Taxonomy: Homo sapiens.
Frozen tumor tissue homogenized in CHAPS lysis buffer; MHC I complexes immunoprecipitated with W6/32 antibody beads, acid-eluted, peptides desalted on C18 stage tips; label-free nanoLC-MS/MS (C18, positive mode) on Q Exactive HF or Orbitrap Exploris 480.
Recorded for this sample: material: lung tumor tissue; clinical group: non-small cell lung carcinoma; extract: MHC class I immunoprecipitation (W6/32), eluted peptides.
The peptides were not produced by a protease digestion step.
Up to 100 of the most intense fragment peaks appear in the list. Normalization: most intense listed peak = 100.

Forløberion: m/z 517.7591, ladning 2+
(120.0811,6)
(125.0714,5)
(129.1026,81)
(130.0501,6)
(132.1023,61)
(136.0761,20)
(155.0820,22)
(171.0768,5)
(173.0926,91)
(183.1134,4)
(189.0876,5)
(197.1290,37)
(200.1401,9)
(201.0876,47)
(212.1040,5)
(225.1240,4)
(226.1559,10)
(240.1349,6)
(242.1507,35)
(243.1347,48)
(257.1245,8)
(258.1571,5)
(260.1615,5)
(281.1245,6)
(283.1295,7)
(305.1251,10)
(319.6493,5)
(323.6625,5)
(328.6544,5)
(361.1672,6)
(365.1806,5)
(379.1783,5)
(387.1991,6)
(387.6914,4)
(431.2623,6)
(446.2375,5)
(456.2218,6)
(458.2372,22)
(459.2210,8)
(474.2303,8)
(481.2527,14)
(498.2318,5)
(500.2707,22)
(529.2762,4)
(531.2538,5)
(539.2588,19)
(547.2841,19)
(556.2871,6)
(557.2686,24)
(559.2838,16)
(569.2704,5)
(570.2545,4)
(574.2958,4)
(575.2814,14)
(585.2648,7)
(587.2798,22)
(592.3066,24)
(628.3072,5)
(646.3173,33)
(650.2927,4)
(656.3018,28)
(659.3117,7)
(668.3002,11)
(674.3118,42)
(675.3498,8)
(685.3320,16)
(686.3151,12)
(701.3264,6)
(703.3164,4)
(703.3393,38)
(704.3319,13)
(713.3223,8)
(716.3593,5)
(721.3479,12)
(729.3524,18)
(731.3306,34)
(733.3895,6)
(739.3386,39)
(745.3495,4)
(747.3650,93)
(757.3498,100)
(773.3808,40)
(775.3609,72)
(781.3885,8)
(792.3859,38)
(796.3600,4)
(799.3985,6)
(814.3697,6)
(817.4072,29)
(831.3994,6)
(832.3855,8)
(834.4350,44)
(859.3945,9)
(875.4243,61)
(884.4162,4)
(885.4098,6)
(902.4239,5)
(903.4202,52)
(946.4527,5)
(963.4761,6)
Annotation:
mz,ion
132.1023,y1
260.1615,y2
733.3895,y6
834.4350,y7
963.4761,y8
201.0876,b2
458.2372,b4
587.2798,b5
674.3118,b6
775.3609,b7
903.4202,b8
242.1507,y2-H2O
243.1347,y2-NH3
716.3593,y6-NH3
817.4072,y7-NH3
946.4527,y8-NH3
569.2704,b5-H2O
570.2545,b5-NH3
656.3018,b6-H2O
328.6544,b6-H2O^2
757.3498,b7-H2O
379.1783,b7-H2O^2
885.4098,b8-H2O
173.0926,a2
559.2838,a5
646.3173,a6
747.3650,a7
875.4243,a8
387.1991,int. ETR
474.2303,int. TRES
Proposed peptide: AETRESTQL (confidence 99%)
Mods: none
Chemical formula: C41H71N13O18
Calculated monoisotopic mass: 1033.5040 Da
Mass error: -0.3 ppm
Share of listed intensity explained: 53%
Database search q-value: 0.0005
From protein: RNA cytosine C(5)-methyltransferase NSUN2 (NSUN2, Q08J23)
Position in protein: 447-455
Measured neutral mass: 1033.504 Da